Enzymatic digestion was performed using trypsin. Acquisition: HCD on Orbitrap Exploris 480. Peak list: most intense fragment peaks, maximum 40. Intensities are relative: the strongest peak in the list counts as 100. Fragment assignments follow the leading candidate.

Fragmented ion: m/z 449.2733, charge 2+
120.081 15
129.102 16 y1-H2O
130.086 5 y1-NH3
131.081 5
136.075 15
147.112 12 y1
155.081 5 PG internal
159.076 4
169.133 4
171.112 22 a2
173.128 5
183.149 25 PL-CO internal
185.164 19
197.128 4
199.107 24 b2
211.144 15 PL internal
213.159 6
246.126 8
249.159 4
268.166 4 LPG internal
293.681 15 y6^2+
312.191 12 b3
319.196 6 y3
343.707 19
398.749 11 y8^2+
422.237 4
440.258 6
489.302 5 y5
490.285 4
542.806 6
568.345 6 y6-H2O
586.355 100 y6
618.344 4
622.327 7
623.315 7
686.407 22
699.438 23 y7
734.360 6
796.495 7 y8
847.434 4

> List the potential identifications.
TPLPGLTAK [0.99]

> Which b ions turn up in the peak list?
b2 and b3.

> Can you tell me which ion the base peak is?
The identity of the m/z 586.355 peak is y6: the last 6 residues (PGLTAK), charge 1+.

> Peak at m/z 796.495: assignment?
The peak at m/z 796.495 is y8: the last 8 residues (PLPGLTAK), charge 1+.